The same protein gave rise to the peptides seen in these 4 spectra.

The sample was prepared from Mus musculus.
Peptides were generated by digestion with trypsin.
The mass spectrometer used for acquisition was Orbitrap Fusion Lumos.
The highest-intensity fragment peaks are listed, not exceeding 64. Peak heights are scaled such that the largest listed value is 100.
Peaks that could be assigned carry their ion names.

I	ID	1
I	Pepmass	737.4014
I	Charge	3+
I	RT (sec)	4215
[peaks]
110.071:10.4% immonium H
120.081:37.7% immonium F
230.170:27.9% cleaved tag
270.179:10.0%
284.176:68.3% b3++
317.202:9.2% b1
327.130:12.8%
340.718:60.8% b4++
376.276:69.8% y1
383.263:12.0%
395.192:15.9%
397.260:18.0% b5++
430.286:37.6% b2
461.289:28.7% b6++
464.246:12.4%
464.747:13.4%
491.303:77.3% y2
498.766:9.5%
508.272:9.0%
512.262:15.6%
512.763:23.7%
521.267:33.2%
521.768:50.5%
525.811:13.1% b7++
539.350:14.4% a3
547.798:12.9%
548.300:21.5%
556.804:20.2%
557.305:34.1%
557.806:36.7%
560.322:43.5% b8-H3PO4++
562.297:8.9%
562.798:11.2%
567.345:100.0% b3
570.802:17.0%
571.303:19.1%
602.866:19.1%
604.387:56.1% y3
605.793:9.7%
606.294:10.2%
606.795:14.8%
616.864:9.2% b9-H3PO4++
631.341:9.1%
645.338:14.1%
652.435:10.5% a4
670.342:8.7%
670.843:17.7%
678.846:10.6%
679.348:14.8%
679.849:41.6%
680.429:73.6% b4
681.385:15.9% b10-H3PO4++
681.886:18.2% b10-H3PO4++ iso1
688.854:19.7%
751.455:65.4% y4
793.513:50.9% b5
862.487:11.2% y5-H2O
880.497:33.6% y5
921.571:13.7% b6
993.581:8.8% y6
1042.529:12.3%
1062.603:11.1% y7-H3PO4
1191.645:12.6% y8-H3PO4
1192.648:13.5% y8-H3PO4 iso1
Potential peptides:
1. (tmt)-SLHLIQES(ph)LEFIDK(tmt) - 0.99

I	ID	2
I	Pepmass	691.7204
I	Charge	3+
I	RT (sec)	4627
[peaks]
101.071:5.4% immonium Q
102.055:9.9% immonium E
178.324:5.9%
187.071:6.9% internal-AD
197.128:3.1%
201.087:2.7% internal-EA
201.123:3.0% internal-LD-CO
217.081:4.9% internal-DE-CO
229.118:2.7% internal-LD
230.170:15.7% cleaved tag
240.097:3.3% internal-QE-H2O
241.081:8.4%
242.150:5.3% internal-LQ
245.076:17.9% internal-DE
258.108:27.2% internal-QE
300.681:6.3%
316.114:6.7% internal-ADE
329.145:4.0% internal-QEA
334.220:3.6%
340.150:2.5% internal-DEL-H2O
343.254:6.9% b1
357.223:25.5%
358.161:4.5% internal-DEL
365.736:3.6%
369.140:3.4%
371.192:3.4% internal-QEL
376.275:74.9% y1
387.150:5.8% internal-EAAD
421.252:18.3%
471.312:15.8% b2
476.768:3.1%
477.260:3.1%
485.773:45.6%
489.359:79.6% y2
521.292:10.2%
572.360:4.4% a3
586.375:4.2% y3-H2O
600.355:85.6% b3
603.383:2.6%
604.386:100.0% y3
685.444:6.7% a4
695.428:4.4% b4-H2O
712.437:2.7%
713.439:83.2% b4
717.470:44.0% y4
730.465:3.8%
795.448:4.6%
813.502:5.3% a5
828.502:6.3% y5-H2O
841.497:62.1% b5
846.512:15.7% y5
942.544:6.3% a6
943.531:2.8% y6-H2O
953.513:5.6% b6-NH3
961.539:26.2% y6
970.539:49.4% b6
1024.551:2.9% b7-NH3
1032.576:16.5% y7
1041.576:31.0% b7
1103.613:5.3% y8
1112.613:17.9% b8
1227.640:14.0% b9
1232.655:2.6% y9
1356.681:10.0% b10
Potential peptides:
1. (tmt)-LQELQEAADELDLK(tmt) - 0.99

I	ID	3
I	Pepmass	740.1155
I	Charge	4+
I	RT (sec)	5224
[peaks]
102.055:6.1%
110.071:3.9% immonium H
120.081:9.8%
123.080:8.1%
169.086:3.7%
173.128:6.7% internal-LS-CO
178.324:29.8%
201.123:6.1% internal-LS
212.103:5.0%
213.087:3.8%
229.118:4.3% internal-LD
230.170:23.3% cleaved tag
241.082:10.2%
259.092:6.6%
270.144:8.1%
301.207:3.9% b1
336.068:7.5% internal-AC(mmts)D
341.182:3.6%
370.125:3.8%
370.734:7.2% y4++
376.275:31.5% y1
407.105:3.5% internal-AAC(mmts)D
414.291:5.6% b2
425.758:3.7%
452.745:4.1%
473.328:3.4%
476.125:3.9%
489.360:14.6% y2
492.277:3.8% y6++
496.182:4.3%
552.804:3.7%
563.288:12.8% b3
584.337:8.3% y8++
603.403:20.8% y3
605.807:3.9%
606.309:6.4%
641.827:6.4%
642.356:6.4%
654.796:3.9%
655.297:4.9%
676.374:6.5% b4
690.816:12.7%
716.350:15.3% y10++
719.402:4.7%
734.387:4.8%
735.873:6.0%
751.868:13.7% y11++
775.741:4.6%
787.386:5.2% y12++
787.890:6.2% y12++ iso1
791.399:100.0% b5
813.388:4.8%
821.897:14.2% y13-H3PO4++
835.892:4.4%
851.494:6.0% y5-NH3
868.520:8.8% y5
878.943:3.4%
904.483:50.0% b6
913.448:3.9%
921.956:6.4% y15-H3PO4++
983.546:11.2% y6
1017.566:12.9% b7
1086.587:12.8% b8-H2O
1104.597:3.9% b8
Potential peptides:
1. (tmt)-ALC(mmts)LDLLSLS(ph)AAC(mmts)DALDQHNLK(tmt) - 0.99

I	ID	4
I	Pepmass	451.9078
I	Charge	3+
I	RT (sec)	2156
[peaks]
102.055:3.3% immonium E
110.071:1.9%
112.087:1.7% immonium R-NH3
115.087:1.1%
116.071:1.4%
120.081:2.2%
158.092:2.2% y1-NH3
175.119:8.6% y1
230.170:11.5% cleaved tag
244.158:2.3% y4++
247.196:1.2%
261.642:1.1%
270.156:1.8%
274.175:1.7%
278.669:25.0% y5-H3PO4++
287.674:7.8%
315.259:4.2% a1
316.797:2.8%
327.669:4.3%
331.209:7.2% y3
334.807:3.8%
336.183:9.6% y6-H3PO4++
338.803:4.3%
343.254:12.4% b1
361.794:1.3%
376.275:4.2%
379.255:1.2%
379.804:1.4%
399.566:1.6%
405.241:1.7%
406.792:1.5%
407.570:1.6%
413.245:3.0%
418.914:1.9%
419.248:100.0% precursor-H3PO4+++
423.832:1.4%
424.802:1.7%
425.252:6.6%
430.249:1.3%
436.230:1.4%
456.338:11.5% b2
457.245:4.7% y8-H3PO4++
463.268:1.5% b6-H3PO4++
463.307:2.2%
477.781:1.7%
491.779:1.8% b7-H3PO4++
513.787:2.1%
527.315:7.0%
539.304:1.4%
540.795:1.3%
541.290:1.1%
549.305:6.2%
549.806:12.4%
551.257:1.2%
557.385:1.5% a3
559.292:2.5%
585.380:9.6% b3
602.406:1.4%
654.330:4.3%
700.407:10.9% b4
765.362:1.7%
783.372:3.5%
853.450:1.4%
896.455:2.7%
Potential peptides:
1. (tmt)-LLEDS(ph)RGVR - 0.99

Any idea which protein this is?
Dystrophin (Dmd, P11531).